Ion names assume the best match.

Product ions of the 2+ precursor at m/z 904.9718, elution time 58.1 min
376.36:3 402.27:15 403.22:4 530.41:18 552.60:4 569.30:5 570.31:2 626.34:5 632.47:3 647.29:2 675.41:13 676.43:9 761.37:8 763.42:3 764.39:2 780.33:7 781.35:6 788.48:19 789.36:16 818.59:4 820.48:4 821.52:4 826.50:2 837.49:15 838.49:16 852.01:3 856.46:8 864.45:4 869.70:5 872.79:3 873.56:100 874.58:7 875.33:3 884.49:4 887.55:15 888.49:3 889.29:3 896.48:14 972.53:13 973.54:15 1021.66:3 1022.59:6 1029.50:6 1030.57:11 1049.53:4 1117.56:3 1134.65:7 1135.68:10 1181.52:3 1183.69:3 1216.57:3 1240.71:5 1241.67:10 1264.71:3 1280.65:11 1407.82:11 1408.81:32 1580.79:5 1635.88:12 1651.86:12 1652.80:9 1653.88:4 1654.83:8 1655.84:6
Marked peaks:
m/z 402.27: b2
m/z 403.22: b2 isotope
m/z 569.30: y5
m/z 570.31: y5 isotope
m/z 626.34: y6
m/z 632.47: y13^2
m/z 647.29: a5
m/z 675.41: b5
m/z 763.42: y8-NH3
m/z 780.33: y8
m/z 788.48: b6
m/z 820.48: y9-NH3
m/z 837.49: y9
m/z 873.56: a7
m/z 884.49: b7-NH3
m/z 972.53: b8
m/z 1021.66: y11
m/z 1029.50: b9
m/z 1134.65: y12
m/z 1183.69: b11
m/z 1240.71: b12
m/z 1407.82: y15
Interpretation: [TMT6plex]-GDGSELLAGPGGPPAER (very high, 99%)
Formula: C74[13C]4H126N21[15N]O27 | Calculated monoisotopic mass: 1807.9267 Da | Cleavages seen: 8 of 16 | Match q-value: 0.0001 | From protein: Proline-rich protein 12 (PRR12, Q9ULL5) | Location: 619-635 | Taxon: Homo sapiens | Precursor neutral mass: 1807.929 Da | Residues the ladder does not order: G1-D2, G3-S4, L7-A8, P10-G11, P13-R17

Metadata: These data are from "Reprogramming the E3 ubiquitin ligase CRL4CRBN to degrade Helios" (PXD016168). Organism(s): Homo sapiens. Sample details: run type: fraction series; strain: Jurkat; material: cells; health: T-cell acute lymphoblastic leukemia cell line; time: 4 hours; tmt channels: vehicle (DMSO) x3, ALV1 1 µM, ALV2 1 µM; fraction: 10. Protein digestion was performed with trypsin. Recorded with CID fragmentation (instrument: Orbitrap Fusion Lumos). Fragment tolerance: 0.5 m/z.